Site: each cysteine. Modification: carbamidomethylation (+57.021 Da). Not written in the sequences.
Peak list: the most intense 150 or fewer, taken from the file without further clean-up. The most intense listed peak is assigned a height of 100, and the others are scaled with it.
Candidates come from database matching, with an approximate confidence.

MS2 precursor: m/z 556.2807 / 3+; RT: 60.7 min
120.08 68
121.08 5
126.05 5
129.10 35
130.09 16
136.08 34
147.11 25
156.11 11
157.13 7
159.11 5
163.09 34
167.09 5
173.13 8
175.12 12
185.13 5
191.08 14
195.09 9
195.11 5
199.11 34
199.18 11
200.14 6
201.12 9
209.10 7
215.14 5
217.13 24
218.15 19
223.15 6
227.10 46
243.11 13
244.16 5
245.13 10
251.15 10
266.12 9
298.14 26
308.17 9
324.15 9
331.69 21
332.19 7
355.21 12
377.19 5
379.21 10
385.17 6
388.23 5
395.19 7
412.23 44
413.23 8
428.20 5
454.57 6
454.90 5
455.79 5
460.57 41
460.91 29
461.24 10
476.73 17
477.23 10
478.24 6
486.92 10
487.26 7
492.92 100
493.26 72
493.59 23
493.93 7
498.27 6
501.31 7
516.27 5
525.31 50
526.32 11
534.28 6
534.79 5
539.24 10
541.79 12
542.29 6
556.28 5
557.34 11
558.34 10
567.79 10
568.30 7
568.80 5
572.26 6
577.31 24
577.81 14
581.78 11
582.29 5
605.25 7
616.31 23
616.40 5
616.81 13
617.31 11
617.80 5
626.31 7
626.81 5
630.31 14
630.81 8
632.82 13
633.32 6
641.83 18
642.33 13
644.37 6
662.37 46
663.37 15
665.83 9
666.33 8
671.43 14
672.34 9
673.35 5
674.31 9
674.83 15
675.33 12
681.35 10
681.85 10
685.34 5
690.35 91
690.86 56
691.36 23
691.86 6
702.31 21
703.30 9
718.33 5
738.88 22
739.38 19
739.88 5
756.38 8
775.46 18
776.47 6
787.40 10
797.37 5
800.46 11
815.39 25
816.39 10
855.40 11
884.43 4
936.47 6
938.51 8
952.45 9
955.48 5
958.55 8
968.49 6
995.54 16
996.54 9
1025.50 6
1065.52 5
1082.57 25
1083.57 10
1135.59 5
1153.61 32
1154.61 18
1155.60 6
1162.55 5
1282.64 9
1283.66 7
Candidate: (carb)-FPPEASGYLHIGHAK
Reliability: 99%
Also possible: none found
PTMs: carbamylation on the N-terminus
Chemical formula: C77H111N21O21
Monoisotopic mass: 1665.8263 Da
Share of listed intensity explained: 68%
Bond coverage: 14 of 14
Source protein: Bifunctional glutamate/proline--tRNA ligase (EPRS1, P07814)
Residues: 202-216
Measured neutral mass: 1665.820 Da
Marked peaks:
492.92 y14+++
690.35 y13++
493.26 y14+++ isotope
120.08 immonium F
690.86 y13++ isotope
525.31 y5+
662.37 y6+
227.10 int(PE)
412.23 y4+
460.57 y13+++
129.10 y1-H2O+
199.11 int(PE-CO)
136.08 immonium Y
163.09 a1+
1153.61 y11+
460.91 y13+++ isotope
298.14 int(PEA)
1082.57 y10+
147.11 y1+
493.59 y14+++ 2nd isotope
691.36 y13++ 2nd isotope
738.88 y14++
331.69 y6++
218.15 y2+
739.38 y14++ isotope
641.83 y12++
1154.61 y11+ isotope
775.46 y7+
130.09 y1-NH3+
995.54 y9+
663.37 y6+ isotope
191.08 b1+
632.82 y12-H2O++
642.33 y12++ isotope
355.21 y3+
541.79 y10++
526.32 y5+ isotope
461.24 y13+++ 2nd isotope
681.85 y13-H2O++ isotope
251.15 int(LH)
1083.57 y10+ isotope
681.35 y13-H2O++
379.21 int(IGHA)
539.24 int(PPEASG)
266.12 int(GHA)
324.15 int(PPE)
195.09 int(GH)
308.17 int(HIG)
1282.64 y12+
996.54 y9+ isotope
201.12 y2-NH3+
938.51 y8+
413.23 y4+ isotope
605.25 int(PEASGY)
395.19 int(PPEA)
332.19 y6++ isotope
209.10 int(HA)
1283.66 y12+ isotope
493.93 y14+++ 3rd isotope
1155.60 y11+ 2nd isotope
223.15 int(LH-CO)
385.17 int(PEAS)
542.29 y10++ isotope
200.14 y2-H2O+
633.32 y12-H2O++ isotope
691.86 y13++ 3rd isotope
498.27 y9++
556.28 precursor+++
167.09 int(GH-CO)
121.08 immonium F isotope
195.11 int(PP)
739.88 y14++ 2nd isotope
388.23 y7++
1135.59 y11-H2O+

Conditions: Species: Homo sapiens. Protease used: trypsin. Fragmentation mode: HCD.